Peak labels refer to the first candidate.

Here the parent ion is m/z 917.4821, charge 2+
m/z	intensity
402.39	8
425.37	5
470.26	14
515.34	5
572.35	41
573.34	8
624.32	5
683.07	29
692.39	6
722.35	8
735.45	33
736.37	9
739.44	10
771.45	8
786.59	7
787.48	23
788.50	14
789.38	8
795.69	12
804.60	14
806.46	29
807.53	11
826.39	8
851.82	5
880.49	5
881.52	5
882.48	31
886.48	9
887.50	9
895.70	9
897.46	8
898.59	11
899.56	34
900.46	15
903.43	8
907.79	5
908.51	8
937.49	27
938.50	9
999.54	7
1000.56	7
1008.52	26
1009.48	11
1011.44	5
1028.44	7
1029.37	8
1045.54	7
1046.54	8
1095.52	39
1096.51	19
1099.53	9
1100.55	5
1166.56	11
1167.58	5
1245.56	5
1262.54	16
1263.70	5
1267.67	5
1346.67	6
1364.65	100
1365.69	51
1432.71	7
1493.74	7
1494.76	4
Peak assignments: 402.39 (y3 +LNR); 515.34 (y4 +L); 572.35 (y5 +G); 735.45 (y6 +Y); 806.46 (y7 +A); 937.49 (y8 +M); 1008.52 (y9 +A); 1095.52 (y10 +S); 1166.56 (y11 +A); 1267.67 (y12 +T); 1364.65 (y13 +P); 683.07 (y13 2+); 1493.74 (y14 +E); 804.60 (y15 2+ +N); 470.26 (b4); 739.44 (b7 +PTA); 826.39 (b8 +S); 897.46 (b9 +A); 1028.44 (b10 +M); 1099.53 (b11 +A); 1262.54 (b12 +Y); 1432.71 (b14 +GL); 1346.67 (y13-H2O); 722.35 (b7-NH3); 880.49 (b9-NH3); 1011.44 (b10-NH3); 1245.56 (b12-NH3); 908.51 (p-H2O 2+); 573.34 (y5 M+1); 736.37 (y6 M+1); 807.53 (y7 M+1); 938.50 (y8 M+1); 1009.48 (y9 M+1); 1096.51 (y10 M+1); 1100.55 (b11 M+1); 1167.58 (y11 M+1); 1263.70 (b12 M+1); 1365.69 (y13 M+1); 1494.76 (y14 M+1)
Peptide candidates: {"ILNEPTASAMAYGLLNR": "99%"}
Mods: none
Monoisotopic mass: 1832.9455 Da
Precursor error: +2.3 ppm
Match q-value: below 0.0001
Measured neutral mass: 1832.950 Da
Residues whose order the peaks leave open: L15-R17

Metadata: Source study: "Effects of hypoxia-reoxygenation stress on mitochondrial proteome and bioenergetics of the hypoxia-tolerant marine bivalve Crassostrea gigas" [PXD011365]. Taxon: Magallana gigas. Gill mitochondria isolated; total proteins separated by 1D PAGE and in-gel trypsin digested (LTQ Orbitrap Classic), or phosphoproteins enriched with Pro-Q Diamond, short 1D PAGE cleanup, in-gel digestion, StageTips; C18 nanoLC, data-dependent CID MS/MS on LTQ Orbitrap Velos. Experimental condition: material: gill mitochondria; extract: phosphoprotein-enriched mitochondrial proteins. Digestion protease: trypsin. Expect fragment mass errors of up to 0.5 m/z.